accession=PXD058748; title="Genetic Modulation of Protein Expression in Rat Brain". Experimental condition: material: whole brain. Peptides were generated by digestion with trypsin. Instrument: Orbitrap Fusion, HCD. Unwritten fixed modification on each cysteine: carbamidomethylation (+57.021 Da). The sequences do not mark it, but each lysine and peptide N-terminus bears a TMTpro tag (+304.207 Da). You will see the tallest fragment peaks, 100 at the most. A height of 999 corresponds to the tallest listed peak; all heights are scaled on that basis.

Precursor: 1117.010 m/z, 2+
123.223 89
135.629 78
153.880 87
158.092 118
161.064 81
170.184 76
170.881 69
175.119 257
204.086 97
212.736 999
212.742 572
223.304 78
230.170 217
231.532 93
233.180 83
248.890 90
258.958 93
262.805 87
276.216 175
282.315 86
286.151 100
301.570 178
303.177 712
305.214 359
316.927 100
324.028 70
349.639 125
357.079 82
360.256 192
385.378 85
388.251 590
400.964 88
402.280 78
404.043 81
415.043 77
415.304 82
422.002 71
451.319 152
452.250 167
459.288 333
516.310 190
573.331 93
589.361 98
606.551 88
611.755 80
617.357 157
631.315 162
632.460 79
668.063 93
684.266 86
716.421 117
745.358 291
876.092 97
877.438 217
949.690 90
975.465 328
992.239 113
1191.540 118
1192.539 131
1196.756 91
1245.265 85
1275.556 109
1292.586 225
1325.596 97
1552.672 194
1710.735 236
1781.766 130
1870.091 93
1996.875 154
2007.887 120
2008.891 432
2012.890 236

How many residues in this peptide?
18 residues long.

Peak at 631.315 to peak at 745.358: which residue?
It works out to 114.043, which fits asparagine (N) (residue mass 114.043).

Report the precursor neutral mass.
Mass (neutral) 2232.005 Da, computed as (m/z − 1.00728) × 2.

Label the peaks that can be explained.
- 175.119: y1
- 303.177: y2
- 631.315: y6
- 745.358: y7
- 975.465: y9
- 1191.540: y11
- 1292.586: y12
- 1552.672: y14
- 1710.735: y16
- 1781.766: y17
- 452.250: b1
- 158.092: y1-17
- 286.151: y2-17
- 1275.556: y12-17
- 459.288: b2-64
- 516.310: b3-64
- 617.357: b4-64
- 877.438: b6-64
- 1325.596: b10-64
- 305.214: tag ion
- 1192.539: y11 isotope

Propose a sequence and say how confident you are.
M(ox)AGTMETSEMVNGAAEQR
Confidence in the match: 99%

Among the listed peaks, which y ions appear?
y1, y2, y6, y7, y9, y11, y12, y14, y16 and y17.

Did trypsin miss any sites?
Missed cleavages: none.